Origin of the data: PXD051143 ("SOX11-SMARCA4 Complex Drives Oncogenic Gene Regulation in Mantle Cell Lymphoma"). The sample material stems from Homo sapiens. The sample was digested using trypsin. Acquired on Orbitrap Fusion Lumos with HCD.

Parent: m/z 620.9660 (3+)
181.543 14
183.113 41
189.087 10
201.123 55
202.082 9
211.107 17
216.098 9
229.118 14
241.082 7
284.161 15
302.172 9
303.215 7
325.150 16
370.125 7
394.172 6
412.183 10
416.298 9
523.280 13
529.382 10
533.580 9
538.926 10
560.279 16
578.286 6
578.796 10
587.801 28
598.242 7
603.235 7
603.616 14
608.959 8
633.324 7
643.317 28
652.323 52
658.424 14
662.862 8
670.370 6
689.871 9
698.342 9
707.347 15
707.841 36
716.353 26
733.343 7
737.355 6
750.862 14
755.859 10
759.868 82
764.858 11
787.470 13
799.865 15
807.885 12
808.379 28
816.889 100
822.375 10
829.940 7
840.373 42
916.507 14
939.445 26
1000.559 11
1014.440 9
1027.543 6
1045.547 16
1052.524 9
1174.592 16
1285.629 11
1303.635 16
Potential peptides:
1. EVNSQEEEEEELLRK [0.99]
Chemical formula: C76H125N21O33 | Calculated monoisotopic mass: 1859.8749 Da | Explained intensity: 65% | Bond coverage: 12 of 14 | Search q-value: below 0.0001 | Observed mass: 1859.876 Da | Stretches of unproven order: E1-V2, R14-K15
Explained peaks: 201.12 [a2]; 202.08 [internal NS]; 211.11 [b2-H2O]; 216.10 [internal SQ]; 229.12 [b2]; 303.22 [y2]; 325.15 [b3-H2O]; 412.18 [b4-H2O]; 416.30 [y3]; 523.28 [y8++]; 529.38 [y4]; 578.80 [y9-H2O++]; 587.80 [y9++]; 643.32 [y10-H2O++]; 652.32 [y10++]; 658.42 [y5]; 707.35 [y11-H2O++]; 707.84 [y11-NH3++]; 716.35 [y11++]; 750.86 [y12-H2O++]; 759.87 [y12++]; 787.47 [y6]; 807.89 [y13-H2O++]; 808.38 [y13-NH3++]; 816.89 [y13++]; 916.51 [y7]; 1027.54 [y8-H2O]; 1045.55 [y8]; 1174.59 [y9]; 1285.63 [y10-H2O]; 1303.64 [y10]